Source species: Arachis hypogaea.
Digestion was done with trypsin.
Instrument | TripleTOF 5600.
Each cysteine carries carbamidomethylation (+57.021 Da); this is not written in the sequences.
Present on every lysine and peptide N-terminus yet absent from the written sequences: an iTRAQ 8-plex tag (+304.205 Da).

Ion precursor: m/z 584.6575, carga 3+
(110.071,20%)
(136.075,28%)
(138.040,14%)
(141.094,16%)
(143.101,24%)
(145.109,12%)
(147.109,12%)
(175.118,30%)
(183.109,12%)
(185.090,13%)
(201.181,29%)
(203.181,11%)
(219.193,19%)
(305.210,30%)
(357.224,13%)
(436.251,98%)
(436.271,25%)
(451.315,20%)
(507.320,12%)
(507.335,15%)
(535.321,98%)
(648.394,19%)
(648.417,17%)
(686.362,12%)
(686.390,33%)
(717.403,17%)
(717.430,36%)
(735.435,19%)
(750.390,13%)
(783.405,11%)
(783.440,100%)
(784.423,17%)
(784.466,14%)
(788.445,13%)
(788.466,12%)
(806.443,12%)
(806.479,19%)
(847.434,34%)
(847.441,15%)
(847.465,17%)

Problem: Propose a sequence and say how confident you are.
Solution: MVISAVPSIEM(+15.99)VR, 99%

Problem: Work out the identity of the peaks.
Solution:
y1 175.118
intact tag 305.210
y3-CH4SO 357.224
b1 436.251
a2 507.320
b2 535.321
b3 648.417
b4-H2O 717.430
b4 735.435
y6 750.390
y7-CH4SO 783.440
b5-H2O 788.466
b5 806.479
y7 847.434

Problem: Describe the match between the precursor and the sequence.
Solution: Calculation gives m/z 584.6615, hence an error of -6.9 ppm.